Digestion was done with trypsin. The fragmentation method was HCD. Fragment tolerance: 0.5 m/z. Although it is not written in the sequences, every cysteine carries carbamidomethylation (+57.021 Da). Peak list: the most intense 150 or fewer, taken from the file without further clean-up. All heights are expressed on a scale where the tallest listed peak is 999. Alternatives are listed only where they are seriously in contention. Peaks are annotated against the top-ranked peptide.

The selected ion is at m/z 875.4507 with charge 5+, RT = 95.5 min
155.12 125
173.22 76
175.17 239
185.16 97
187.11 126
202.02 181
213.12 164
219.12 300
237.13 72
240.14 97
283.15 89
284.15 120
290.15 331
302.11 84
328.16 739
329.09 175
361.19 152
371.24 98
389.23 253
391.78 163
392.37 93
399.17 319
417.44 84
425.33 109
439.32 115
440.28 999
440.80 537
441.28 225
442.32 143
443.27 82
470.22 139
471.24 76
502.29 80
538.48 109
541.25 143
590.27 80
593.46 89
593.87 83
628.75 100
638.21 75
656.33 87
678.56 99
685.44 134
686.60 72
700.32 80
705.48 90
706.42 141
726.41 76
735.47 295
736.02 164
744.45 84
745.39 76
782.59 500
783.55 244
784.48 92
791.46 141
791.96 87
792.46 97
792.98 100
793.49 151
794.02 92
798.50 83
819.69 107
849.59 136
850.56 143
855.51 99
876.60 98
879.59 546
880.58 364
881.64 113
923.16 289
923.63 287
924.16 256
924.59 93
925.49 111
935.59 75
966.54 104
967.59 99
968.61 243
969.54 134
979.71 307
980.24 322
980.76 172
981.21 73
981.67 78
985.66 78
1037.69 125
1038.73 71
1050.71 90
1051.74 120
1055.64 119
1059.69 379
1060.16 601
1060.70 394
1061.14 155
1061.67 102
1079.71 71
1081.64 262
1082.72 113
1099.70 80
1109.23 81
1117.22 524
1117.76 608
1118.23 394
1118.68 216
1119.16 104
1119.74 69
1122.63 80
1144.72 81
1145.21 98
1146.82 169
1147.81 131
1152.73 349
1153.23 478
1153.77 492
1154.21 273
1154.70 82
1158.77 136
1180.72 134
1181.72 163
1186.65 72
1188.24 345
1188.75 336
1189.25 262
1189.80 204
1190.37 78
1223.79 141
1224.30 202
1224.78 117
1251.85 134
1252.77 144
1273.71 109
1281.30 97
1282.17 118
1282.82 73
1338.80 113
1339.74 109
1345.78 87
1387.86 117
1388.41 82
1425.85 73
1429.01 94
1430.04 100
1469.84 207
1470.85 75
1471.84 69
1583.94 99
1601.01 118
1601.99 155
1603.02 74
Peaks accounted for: 175.17 -> y1 | 425.33 -> y3 | 538.48 -> y4 | 685.44 -> y5 | 782.59 -> y6 | 879.59 -> y7 | 440.28 -> y7++ | 1146.82 -> y10 | 638.21 -> y11++ | 979.71 -> y17++ | 1059.69 -> y18++ | 1117.22 -> y19++ | 1152.73 -> y20++ | 1188.24 -> y21++ | 1223.79 -> y22++ | 1281.30 -> y23++ | 219.12 -> b2 | 290.15 -> b3 | 389.23 -> b4 | 502.29 -> b5 | 855.51 -> b8 | 1186.65 -> b11 | 593.87 -> b11++ | 1273.71 -> b12 | 744.45 -> b14++ | 1601.01 -> b15 | 371.24 -> b4-H2O | 700.32 -> b7-H2O | 1469.84 -> b14-H2O | 849.59 -> b16++ or y15++ | 1338.80 -> b25++ or y24++ | 1429.01 -> y13 or y39-H2O+++ | 686.60 -> y5 iso1 | 783.55 -> y6 iso1 | 880.58 -> y7 iso1 | 1147.81 -> y10 iso1 | 1470.85 -> b14-H2O iso1
Rank 1: AM(ox)AVLTDHPYASLTLPDDAAADCLFLRPGQPGLPPFLLHR
Confidence: very strong
Elemental formula: C198H306N52O56S2
Calculated monoisotopic mass: 4372.2137 Da
Mass error: +0.8 ppm
Share of listed intensity explained: 31%
Bond coverage: 24 of 39